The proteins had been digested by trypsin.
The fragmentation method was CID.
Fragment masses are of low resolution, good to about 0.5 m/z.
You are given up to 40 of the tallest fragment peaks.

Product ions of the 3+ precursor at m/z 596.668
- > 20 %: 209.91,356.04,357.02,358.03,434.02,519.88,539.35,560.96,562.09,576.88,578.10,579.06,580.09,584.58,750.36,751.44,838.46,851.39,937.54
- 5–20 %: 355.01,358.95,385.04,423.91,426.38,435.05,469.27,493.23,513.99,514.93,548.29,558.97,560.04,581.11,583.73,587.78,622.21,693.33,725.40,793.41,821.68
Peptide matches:
  ALLQDIAIVTGAEFQAK, secure, 99%
Mods: none; Matched intensity: 37%; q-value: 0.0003; Observed mass: 1786.982 Da; Residues the ladder does not order: A1-A7, F14-A16
Fragment matches: y8++ or b4+ at 426.38, b9++ at 469.27, y4+ at 493.23, b10++ at 519.88, b11-H2O++ at 539.35, b11++ at 548.29, y11-H2O++ at 558.97, b12++ at 583.73, y5+ at 622.21, y6+ at 693.33, b7+ at 725.40, y7+ at 750.36, y7+ isotope at 751.44, y15-H2O++ at 793.41, b16++ at 821.68, b8+ at 838.46, y8+ at 851.39, b9+ at 937.54